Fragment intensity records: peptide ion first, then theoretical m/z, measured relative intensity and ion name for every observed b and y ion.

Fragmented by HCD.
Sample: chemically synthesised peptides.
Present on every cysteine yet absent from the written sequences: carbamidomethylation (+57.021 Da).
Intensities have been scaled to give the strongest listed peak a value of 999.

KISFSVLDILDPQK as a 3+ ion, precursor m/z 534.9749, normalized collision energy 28
147.113/69[y1]  242.186/38[b2]  300.671/35[y5²⁺]  357.213/73[y6²⁺]  372.224/899[y3]  445.753/84[b8²⁺]  471.269/79[y8²⁺]  476.287/70[b4]  487.251/559[y4]  502.295/33[b9²⁺]
563.319/211[b5]  564.319/42[y10²⁺]  600.335/979[y5]  662.387/999[b6]  713.419/391[y6]  775.471/104[b7]  828.446/874[y7]  890.498/747[b8]  941.530/151[y8]  1003.582/160[b9]

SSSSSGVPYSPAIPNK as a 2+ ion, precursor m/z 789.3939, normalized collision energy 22
147.113/8[y1]  175.071/8[b2]  261.156/9[y2]  262.103/7[b3]  349.135/12[b4]  358.208/721[y3]  436.167/18[b5]  471.293/18[y4]  493.189/48[b6]  493.769/22[y9²⁺]
542.330/3[y5]  543.303/5[y10²⁺]  592.257/371[b7]  615.330/3[y12²⁺]  639.382/84[y6]  658.846/10[y13²⁺]  689.310/7[b8]  702.362/12[y14²⁺]  726.414/49[y7]  745.878/2[y15²⁺]
852.373/25[b9]  889.478/13[y8]  939.405/42[b10]  986.531/999[y9]  1085.599/26[y10]  1107.495/10[b12]  1142.620/49[y11]  1220.579/191[b13]  1229.652/25[y12]  1316.684/5[y13]
1403.717/2[y14]  1431.675/2[b15]

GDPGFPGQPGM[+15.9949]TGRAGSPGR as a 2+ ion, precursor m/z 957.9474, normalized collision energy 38
175.119/286[y1]  270.108/47[b3]  327.130/266[b4]  329.193/263[y3]  416.225/84[y4]  473.247/236[y5]  474.198/258[b5]  544.284/222[y6]  580.285/45[y12²⁺]  721.352/166[y15²⁺]
750.338/37[b16²⁺]  756.331/94[b8]  757.406/134[y8]  823.397/32[y17²⁺]  858.454/41[y9]  871.923/999[y18²⁺]

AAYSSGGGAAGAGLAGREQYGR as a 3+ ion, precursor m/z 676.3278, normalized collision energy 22
143.081/138[b2]  175.119/11[y1]  306.145/270[b3]  393.177/177[b4]  433.217/19[y7²⁺]  468.736/9[y8²⁺]  480.209/61[b5]  537.230/40[b6]  553.789/29[y10²⁺]  589.307/13[y11²⁺]
594.252/19[b7]  617.818/119[y12²⁺]  651.273/19[b8]  653.337/158[y13²⁺]  688.855/69[y14²⁺]  717.366/182[y15²⁺]  722.310/25[b9]  745.877/345[y16²⁺]  774.387/879[y17²⁺]  793.348/15[b10]
817.903/937[y18²⁺]  861.419/999[y19²⁺]  942.951/261[y20²⁺]

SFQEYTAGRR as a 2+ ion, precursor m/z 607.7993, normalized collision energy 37
175.119/999[y1]  235.108/452[b2]  280.667/55[y5²⁺]  331.220/26[y2]  362.198/556[y6²⁺]  363.166/279[b3]  388.242/97[y3]  426.720/109[y7²⁺]  459.279/114[y4]  490.749/499[y8²⁺]
492.209/198[b4]  560.326/283[y5]  564.283/298[y9²⁺]  723.390/299[y6]  852.432/272[y7]  980.491/126[y8]  1040.480/165[b9]

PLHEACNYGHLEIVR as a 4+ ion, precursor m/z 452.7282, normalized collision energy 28
175.119/379[y1]  211.144/353[b2]  239.126/494[b4²⁺]  274.645/296[b5²⁺]  348.203/556[b3]  354.660/250[b6²⁺]  383.732/427[y6²⁺]  387.271/462[y3]  393.838/217[b10³⁺]  411.682/151[b7²⁺]
412.243/852[y7²⁺]  477.246/376[b4]  493.775/999[y8²⁺]  516.314/853[y4]  533.256/426[y13³⁺]  548.283/508[b5]  550.796/745[y9²⁺]  570.951/421[y14³⁺]  590.254/296[b10²⁺]  629.398/534[y5]
630.811/747[y10²⁺]  666.330/282[y11²⁺]  823.478/242[y7]

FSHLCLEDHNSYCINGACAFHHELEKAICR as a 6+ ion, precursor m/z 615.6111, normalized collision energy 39
175.119/434[y1]  224.620/15[y3²⁺]  235.108/52[b2]  260.139/26[y4²⁺]  323.144/35[b5²⁺]  324.187/180[y5²⁺]  335.150/322[y2]  372.167/967[b3]  385.869/29[y9³⁺]  388.708/42[y6²⁺]
418.517/50[b10³⁺]  431.556/74[y10³⁺]  444.208/20[b7²⁺]  445.250/71[y7²⁺]  448.234/439[y3]  480.579/39[y11³⁺]  485.251/300[b4]  501.721/25[b8²⁺]  504.258/56[y12³⁺]  509.771/76[y8²⁺]
519.271/999[y4]  557.601/171[y13³⁺]  570.251/292[b9²⁺]  578.301/562[y9²⁺]  581.280/36[y14³⁺]  600.287/114[y15³⁺]  627.272/622[b10²⁺]  645.281/206[b5]  646.830/446[y10²⁺]  647.366/598[y5]
670.788/675[b11²⁺]  720.364/198[y11²⁺]  752.320/98[b12²⁺]  755.883/248[y12²⁺]  776.408/365[y6]  832.335/64[b13²⁺]  835.898/237[y13²⁺]  871.417/58[y14²⁺]  887.408/82[b7]  889.492/335[y7]
899.927/60[y15²⁺]  956.949/35[y16²⁺]  1002.435/157[b8]  1018.535/368[y8]  1155.594/397[y9]  1253.537/23[b10]  1292.653/87[y10]

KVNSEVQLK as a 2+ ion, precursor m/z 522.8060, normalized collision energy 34
147.113/999[y1]  228.171/138[b2]  244.166/32[y4²⁺]  260.197/495[y2]  329.182/47[b6²⁺]  342.214/67[b3]  388.255/303[y3]  393.211/28[b7²⁺]  429.246/51[b4]  449.753/47[b8²⁺]
487.324/192[y4]  558.288/276[b5]  616.366/87[y5]  657.357/474[b6]  703.398/207[y6]  785.415/422[b7]  817.441/774[y7]  898.499/239[b8]  916.510/851[y8]

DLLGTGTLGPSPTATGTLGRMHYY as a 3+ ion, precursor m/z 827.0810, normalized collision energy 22
182.081/20[y1]  229.118/47[b2]  342.202/30[b3]  399.224/16[b4]  500.271/27[b5]  557.293/9[b6]  658.341/18[b7]  771.425/17[b8]  826.398/999[y15²⁺]  828.446/12[b9]
854.909/270[y16²⁺]  911.451/75[y17²⁺]  961.975/37[y18²⁺]  990.486/104[y19²⁺]  1040.498/13[y8]  1041.010/61[y20²⁺]  1069.520/106[y21²⁺]

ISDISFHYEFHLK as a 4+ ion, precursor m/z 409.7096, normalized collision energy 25
147.113/122[y1]  201.123/290[b2]  260.197/100[y2]  316.150/29[b3]  440.896/21[y10³⁺]  487.248/331[y7²⁺]  508.249/31[y12³⁺]  560.782/246[y8²⁺]  604.298/999[y9²⁺]  660.840/916[y10²⁺]
673.367/115[y5]  718.354/332[y11²⁺]  836.430/193[y6]  973.489/42[y7]

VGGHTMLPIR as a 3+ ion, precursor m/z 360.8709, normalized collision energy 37
157.097/53[b2]  175.119/999[y1]  193.132/66[y3²⁺]  288.203/187[y2]  351.178/60[b4]  385.256/810[y3]  452.225/81[b5]  498.340/324[y4]  629.380/519[y5]  730.428/714[y6]